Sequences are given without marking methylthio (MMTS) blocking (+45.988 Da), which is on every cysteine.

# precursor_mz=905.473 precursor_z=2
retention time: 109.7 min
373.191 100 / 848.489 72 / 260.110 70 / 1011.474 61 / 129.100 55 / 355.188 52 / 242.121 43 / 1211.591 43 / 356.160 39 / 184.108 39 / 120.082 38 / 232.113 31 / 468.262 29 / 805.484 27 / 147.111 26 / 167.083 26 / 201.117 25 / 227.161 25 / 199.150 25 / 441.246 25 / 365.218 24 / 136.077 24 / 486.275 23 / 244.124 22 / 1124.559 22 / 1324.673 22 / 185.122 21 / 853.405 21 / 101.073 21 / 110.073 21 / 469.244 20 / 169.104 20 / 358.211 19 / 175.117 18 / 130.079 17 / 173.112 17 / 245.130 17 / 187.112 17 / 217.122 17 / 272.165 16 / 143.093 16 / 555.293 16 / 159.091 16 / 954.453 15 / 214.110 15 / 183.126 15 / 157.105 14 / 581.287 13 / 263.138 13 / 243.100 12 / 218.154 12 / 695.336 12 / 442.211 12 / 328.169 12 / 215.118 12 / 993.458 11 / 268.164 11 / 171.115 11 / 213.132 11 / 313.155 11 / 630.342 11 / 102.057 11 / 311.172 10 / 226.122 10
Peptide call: QMLLLSLGTGTNSEFAK
How sure: high
Not ruled out: none found
Calculated monoisotopic mass: 1808.9342 Da
Backbone bonds with an ion: 12 of 16
Protein: Probable inactive patatin-3-Kuras 1 (pat3-k1, Q3YJS9)
Residues: 240-256
Assignments: 120.08 = immonium F | 147.11 = y1+ | 171.12 = internal-LG | 232.11 = a2+ | 245.13 = internal-ML | 260.11 = b2+ | 356.16 = b3-NH3+ | 365.22 = y3+ | 373.19 = b3+ | 468.26 = b4-H2O+ | 469.24 = b4-NH3+ | 486.28 = b4+ | 581.29 = y5+ | 695.34 = y6+ | 853.41 = y8+ | 954.45 = y9+ | 993.46 = y10-H2O+ | 1011.47 = y10+ | 1124.56 = y11+ | 1211.59 = y12+ | 1324.67 = y13+

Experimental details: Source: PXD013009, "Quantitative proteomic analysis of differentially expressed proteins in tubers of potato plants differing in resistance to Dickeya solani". The sample under study is from Solanum tuberosum. Digested with trypsin. Instrument: Q Exactive.